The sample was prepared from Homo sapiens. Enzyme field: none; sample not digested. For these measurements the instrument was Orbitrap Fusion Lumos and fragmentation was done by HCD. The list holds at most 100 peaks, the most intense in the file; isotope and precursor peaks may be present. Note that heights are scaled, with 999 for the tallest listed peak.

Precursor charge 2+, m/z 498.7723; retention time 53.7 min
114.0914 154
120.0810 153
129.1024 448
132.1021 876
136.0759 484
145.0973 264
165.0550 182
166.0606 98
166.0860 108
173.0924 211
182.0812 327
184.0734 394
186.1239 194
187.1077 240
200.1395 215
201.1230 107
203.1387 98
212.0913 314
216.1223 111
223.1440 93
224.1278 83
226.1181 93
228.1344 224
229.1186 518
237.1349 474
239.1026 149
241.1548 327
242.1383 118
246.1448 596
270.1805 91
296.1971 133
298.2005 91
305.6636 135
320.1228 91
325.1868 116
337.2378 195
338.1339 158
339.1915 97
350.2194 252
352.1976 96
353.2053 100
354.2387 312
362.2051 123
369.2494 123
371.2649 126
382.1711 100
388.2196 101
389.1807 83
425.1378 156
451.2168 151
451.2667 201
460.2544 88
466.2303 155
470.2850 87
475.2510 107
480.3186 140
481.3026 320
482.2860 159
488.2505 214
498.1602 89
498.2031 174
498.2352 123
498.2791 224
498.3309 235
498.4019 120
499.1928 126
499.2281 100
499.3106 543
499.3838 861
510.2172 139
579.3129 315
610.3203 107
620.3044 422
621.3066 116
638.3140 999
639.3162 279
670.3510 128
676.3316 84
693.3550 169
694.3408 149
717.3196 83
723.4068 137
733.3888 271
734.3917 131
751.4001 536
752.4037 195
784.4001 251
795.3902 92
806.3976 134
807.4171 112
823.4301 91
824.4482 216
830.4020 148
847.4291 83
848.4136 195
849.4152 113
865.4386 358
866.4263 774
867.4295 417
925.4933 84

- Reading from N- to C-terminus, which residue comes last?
  It is leucine or isoleucine (L/I).

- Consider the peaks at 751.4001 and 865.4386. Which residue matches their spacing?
  The step is 114.0385; asparagine (N) has residue mass 114.0429 and matches it.

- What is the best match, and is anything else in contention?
  1) ATKSSYLNI: 99%

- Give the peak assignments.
  638.3140: b6
132.1021: y1
246.1448: y2
751.4001: b7
229.1186: y2-NH3
136.0759: Y immonium
620.3044: b6-H2O
865.4386: b8
639.3162: b6 M+1
733.3888: b7-H2O
145.0973: a2
228.1344: y2-H2O
824.4482: y7
173.0924: b2
848.4136: b8-NH3
752.4037: b7 M+1
338.1339: int. SSY
466.2303: int. KSSY
114.0914: y1-H2O
451.2168: int. SSYL
723.4068: a7
734.3917: b7-H2O M+1
621.3066: b6-H2O M+1
849.4152: b8-NH3 M+1
807.4171: y7-NH3
475.2510: b5
610.3203: a6
388.2196: b4
320.1228: int. SSY-H2O
925.4933: y8
847.4291: b8-H2O

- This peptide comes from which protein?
  ATP-dependent 6-phosphofructokinase, muscle type (PFKM, P08237), residues 150 to 158.